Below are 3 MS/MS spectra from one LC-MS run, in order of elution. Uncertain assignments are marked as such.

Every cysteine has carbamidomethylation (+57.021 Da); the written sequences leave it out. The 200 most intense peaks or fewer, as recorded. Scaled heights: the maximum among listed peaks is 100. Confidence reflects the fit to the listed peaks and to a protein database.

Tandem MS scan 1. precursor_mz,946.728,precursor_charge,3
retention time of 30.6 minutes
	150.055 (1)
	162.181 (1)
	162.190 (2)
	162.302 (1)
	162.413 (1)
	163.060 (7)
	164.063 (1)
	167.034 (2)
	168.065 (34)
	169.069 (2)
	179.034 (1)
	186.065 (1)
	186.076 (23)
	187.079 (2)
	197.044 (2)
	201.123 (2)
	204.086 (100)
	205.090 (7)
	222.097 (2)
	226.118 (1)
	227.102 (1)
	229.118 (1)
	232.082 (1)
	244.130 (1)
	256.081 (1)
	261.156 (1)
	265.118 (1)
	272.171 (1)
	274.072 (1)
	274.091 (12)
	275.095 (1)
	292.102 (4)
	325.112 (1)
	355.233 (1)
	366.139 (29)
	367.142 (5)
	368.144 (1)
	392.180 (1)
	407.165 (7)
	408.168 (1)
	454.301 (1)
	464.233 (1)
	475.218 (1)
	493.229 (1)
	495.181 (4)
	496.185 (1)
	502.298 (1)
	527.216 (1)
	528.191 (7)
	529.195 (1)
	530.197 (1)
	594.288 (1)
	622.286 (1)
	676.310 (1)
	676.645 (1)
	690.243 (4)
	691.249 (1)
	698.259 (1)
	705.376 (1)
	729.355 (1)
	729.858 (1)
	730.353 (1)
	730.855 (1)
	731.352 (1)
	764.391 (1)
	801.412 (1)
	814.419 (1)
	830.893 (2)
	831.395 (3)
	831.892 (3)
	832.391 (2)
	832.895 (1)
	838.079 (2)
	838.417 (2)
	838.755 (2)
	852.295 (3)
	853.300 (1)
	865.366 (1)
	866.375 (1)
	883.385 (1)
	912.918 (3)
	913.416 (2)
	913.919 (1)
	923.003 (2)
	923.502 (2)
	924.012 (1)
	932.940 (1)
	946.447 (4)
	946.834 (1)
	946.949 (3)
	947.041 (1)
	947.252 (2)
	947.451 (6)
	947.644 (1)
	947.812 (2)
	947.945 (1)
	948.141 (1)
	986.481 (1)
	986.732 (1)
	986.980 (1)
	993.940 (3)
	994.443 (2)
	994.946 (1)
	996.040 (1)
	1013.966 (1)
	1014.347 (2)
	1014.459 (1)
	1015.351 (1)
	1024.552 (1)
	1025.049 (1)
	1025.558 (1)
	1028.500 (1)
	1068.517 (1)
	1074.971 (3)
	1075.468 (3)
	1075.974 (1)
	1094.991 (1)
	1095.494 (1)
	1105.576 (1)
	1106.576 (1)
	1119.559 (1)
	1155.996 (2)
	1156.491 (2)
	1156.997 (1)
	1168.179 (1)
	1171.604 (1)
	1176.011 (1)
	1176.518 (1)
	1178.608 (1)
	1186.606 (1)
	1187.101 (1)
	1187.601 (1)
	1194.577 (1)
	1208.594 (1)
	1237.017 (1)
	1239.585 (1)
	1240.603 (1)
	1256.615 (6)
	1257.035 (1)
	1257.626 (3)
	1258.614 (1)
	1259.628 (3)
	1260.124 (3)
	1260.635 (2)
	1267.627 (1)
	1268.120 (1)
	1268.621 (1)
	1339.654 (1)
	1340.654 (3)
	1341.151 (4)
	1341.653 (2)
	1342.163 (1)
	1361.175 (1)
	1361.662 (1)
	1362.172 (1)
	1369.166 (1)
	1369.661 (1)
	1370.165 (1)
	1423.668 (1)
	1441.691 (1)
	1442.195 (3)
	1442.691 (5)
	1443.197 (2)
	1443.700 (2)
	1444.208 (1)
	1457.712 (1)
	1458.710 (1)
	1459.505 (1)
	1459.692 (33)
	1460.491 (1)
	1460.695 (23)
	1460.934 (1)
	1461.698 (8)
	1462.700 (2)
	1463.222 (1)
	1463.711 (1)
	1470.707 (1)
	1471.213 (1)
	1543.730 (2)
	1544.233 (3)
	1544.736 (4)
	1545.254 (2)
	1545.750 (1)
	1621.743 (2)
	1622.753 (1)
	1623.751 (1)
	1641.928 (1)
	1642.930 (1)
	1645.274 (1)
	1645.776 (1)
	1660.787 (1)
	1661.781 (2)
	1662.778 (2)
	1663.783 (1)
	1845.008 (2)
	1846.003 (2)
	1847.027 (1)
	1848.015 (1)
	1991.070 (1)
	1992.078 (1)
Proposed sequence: DIYTFDGALNK carrying about 1582 Da of N-glycan of unsettled composition, probability 90%
Neutral mass: 2837.162 Da
Peak identities:
502.298 y5
229.118 b2 +DI
201.123 a2
168.065 oxonium HexNAc-2H2O
186.076 oxonium HexNAc-H2O
204.086 oxonium HexNAc
366.139 oxonium HexHexNAc
528.191 oxonium Hex2HexNAc
730.353 Y1²⁺
912.918 Y3²⁺
993.940 Y4²⁺
1074.971 Y5²⁺
1256.615 Y0
1459.692 Y1
265.118 internal YT
527.216 internal YTFD
169.069 oxonium HexNAc-2H2O iso1
187.079 oxonium HexNAc-H2O iso1
205.090 oxonium HexNAc iso1
367.142 oxonium HexHexNAc iso1
368.144 oxonium HexHexNAc iso2
529.195 oxonium Hex2HexNAc iso1
530.197 oxonium Hex2HexNAc iso2
730.855 Y1²⁺ iso1
731.352 Y1²⁺ iso2
913.416 Y3²⁺ iso1
913.919 Y3²⁺ iso2
994.443 Y4²⁺ iso1
994.946 Y4²⁺ iso2
1075.468 Y5²⁺ iso1
1075.974 Y5²⁺ iso2
1257.626 Y0 iso1
1460.695 Y1 iso1
1461.698 Y1 iso2
1462.700 Y1 iso3

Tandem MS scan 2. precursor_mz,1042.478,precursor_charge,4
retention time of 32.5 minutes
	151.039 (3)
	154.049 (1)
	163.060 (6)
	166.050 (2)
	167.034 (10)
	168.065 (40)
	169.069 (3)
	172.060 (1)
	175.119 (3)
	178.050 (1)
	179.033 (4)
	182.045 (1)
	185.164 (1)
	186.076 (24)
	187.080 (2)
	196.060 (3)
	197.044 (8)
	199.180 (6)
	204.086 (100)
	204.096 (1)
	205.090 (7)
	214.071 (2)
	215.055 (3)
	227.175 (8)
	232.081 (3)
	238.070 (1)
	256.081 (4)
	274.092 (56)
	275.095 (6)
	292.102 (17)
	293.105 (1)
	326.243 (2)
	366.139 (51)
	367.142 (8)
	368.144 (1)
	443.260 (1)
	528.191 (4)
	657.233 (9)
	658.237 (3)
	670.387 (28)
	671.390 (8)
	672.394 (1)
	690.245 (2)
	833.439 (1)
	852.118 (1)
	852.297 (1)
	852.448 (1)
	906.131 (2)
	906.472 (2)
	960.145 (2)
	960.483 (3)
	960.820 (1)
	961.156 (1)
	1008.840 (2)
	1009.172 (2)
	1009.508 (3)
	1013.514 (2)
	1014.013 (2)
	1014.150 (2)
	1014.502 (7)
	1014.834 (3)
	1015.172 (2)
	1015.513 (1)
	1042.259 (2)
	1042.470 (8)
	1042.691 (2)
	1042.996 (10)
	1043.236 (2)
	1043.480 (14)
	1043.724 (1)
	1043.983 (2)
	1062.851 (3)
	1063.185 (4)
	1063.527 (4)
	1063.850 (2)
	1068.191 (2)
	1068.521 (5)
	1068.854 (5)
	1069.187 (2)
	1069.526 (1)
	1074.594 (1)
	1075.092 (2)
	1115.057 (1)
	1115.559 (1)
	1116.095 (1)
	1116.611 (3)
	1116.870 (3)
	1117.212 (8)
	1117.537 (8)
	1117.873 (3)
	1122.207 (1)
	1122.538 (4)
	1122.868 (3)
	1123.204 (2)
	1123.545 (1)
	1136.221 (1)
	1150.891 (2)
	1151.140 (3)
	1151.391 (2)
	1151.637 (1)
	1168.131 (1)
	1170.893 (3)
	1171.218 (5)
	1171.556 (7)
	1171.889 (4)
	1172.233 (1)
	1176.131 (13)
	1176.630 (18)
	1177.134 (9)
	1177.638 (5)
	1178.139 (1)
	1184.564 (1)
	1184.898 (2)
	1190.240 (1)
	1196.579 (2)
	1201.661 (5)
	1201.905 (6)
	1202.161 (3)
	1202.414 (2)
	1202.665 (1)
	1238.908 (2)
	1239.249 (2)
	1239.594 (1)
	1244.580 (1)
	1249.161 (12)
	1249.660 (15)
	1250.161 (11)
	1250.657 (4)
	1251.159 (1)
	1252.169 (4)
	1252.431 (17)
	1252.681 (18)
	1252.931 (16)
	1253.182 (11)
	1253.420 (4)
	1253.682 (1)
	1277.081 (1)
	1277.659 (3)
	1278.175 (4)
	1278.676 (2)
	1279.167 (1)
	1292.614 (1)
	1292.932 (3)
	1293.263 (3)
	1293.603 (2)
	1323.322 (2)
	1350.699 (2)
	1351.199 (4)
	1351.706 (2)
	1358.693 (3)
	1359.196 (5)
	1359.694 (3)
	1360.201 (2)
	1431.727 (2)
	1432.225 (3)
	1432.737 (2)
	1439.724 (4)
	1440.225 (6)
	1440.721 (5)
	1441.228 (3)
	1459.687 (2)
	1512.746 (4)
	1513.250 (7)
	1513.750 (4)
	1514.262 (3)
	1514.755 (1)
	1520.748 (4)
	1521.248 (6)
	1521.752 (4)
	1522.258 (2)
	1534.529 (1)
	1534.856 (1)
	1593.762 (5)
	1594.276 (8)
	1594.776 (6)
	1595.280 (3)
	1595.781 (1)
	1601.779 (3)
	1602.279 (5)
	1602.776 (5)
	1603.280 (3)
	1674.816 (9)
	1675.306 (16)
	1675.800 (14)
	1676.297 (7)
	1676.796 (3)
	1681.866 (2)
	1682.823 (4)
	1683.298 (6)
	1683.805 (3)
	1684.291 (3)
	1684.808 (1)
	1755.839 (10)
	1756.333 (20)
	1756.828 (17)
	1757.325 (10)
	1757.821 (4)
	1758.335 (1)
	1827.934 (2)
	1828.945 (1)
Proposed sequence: IIVPLNNREN(HexNAc3Hex6Fuc1NeuAc1)ISDPTSPLR, probability 90%
Bond coverage: 4 of 18; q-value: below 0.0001; Neutral mass: 4165.883 Da
Peak identities:
175.119 y1 +R
670.387 y6
227.175 b2 +II
326.243 b3 +V
199.180 a2
168.065 oxonium HexNAc-2H2O
186.076 oxonium HexNAc-H2O
204.086 oxonium HexNAc
274.092 oxonium NeuAc-H2O
292.102 oxonium NeuAc
366.139 oxonium HexHexNAc
528.191 oxonium Hex2HexNAc
657.233 oxonium HexHexNAcNeuAc
852.118 Y2³⁺
906.131 Y3³⁺
960.145 Y4³⁺
1014.150 Y5³⁺
1074.594 Y0²⁺
1176.131 Y1²⁺
1249.161 Y1+Fuc²⁺
1277.659 Y2²⁺
1350.699 Y2+Fuc²⁺
1358.693 Y3²⁺
1439.724 Y4²⁺
1520.748 Y5²⁺
1042.470 precursor⁴⁺
169.069 oxonium HexNAc-2H2O iso1
187.080 oxonium HexNAc-H2O iso1
205.090 oxonium HexNAc iso1
275.095 oxonium NeuAc-H2O iso1
293.105 oxonium NeuAc iso1
367.142 oxonium HexHexNAc iso1
368.144 oxonium HexHexNAc iso2
658.237 oxonium HexHexNAcNeuAc iso1
671.390 y6 iso1
672.394 y6 iso2
852.448 Y2³⁺ iso1
906.472 Y3³⁺ iso1
960.483 Y4³⁺ iso1
960.820 Y4³⁺ iso2
961.156 Y4³⁺ iso3
1075.092 Y0²⁺ iso1
1176.630 Y1²⁺ iso1
1177.134 Y1²⁺ iso2
1177.638 Y1²⁺ iso3
1249.660 Y1+Fuc²⁺ iso1
1250.161 Y1+Fuc²⁺ iso2
1250.657 Y1+Fuc²⁺ iso3
1351.199 Y2+Fuc²⁺ iso1
1351.706 Y2+Fuc²⁺ iso2
1359.196 Y3²⁺ iso1
1359.694 Y3²⁺ iso2
1360.201 Y3²⁺ iso3
1440.225 Y4²⁺ iso1
1440.721 Y4²⁺ iso2
1441.228 Y4²⁺ iso3
1521.248 Y5²⁺ iso1
1521.752 Y5²⁺ iso2
1522.258 Y5²⁺ iso3

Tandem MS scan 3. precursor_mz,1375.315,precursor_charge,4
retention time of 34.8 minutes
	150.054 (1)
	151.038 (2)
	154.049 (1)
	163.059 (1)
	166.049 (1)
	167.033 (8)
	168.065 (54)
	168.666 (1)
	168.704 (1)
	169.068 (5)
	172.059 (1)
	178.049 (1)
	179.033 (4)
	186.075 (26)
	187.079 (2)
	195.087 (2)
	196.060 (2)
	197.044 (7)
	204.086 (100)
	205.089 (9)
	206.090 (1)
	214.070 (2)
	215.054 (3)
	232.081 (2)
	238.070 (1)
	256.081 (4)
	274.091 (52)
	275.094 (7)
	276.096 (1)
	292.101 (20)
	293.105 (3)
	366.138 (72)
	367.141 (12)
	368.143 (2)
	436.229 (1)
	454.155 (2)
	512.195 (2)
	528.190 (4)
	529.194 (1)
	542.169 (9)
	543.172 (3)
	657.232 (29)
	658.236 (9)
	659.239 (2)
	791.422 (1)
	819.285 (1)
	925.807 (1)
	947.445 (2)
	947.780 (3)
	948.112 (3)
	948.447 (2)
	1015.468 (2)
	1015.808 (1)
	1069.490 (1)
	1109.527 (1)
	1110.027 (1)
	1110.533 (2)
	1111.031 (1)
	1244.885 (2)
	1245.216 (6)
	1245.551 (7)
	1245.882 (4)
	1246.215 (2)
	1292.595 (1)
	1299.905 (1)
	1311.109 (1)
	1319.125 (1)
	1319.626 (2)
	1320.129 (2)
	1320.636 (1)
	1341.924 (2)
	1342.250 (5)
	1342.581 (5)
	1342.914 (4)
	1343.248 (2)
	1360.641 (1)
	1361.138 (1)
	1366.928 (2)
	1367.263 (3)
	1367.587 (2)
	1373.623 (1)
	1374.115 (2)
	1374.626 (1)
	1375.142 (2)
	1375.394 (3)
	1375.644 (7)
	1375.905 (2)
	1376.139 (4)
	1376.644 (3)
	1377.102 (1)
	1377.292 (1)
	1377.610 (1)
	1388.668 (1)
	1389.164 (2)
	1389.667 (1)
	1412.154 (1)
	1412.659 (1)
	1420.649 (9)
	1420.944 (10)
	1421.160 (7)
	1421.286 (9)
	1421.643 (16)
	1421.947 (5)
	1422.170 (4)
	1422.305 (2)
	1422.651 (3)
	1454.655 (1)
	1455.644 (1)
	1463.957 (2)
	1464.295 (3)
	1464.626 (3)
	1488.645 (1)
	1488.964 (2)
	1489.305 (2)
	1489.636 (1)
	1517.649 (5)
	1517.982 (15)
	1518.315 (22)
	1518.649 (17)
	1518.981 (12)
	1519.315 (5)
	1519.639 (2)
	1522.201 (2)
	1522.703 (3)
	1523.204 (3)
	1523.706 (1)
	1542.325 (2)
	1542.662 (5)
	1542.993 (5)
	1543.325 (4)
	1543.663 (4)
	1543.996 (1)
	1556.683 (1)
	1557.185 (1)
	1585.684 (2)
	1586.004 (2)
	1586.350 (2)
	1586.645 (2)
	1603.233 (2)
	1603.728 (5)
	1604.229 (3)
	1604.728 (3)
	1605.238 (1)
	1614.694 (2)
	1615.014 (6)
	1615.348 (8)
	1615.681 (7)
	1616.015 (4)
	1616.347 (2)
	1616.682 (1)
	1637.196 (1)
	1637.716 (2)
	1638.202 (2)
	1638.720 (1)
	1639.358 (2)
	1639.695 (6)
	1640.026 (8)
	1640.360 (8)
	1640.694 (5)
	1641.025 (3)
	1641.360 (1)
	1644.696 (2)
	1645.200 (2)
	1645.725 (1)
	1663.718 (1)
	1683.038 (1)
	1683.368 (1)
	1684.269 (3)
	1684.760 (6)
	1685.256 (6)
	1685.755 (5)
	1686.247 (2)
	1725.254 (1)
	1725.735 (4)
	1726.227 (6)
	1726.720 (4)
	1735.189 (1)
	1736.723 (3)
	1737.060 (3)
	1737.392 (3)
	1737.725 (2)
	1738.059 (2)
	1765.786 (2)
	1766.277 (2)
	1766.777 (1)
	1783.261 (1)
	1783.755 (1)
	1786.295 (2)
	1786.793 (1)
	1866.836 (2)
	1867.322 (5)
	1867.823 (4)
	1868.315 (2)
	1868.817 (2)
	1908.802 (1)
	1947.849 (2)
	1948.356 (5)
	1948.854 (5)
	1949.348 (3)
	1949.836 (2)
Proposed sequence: unidentified
Neutral mass: 5497.231 Da

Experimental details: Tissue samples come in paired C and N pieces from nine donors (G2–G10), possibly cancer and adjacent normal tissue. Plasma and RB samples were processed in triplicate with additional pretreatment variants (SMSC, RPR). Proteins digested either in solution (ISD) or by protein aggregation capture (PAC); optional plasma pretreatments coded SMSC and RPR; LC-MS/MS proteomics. Protease: trypsin. Acquired with HCD fragmentation.